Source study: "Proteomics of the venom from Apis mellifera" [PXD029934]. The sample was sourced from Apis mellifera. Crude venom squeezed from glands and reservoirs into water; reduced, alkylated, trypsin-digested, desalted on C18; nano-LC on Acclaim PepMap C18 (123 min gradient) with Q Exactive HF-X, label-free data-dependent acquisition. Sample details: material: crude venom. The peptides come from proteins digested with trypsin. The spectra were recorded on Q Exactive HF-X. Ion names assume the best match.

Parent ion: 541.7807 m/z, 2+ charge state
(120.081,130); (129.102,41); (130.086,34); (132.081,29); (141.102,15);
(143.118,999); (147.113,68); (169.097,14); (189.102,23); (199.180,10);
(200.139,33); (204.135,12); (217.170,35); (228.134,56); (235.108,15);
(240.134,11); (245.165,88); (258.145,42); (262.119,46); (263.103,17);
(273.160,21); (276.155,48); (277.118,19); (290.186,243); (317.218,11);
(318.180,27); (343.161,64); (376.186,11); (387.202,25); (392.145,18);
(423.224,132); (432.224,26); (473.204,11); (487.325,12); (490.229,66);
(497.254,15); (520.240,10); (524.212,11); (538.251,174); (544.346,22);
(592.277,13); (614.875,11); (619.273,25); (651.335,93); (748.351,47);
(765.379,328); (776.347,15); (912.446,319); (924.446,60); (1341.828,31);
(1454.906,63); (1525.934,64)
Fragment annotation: y1 +K = 147.113, y2 +E = 276.155, y3 +F = 423.224, y4 +D = 538.251, y5 +I = 651.335, y6 +N = 765.379, y7 +F = 912.446, b2 +[Carbamidomethyl]-LF = 318.180, b3 +N = 432.224, y1-H2O = 129.102, y1-NH3 = 130.086, y2-H2O = 258.145, y4-H2O = 520.240, y6-NH3 = 748.351, a1 = 143.118, a2 = 290.186, int NI-CO = 200.139, int NI = 228.134, int DF-CO = 235.108, int FN = 262.119, int DF = 263.103, int FE = 277.118, int NID = 343.161, int IDF = 376.186, int DFE = 392.145, int FNID = 490.229, imm(F) = 120.081
Rank 1: [Carbamidomethyl]-LFNIDFEK, 85%
PTMs: carbamidomethylation on the N-terminus
Molecular formula: C51H75N11O15
Calculated monoisotopic mass: 1081.5444 Da
Precursor error: +2.2 ppm
Explained intensity: 83%
Cleavages seen: 7 of 7
Source protein: Venom carboxylesterase-6 (B2D0J5)
Organism: Apis mellifera
Precursor neutral mass: 1081.547 Da
Order taken from the database: none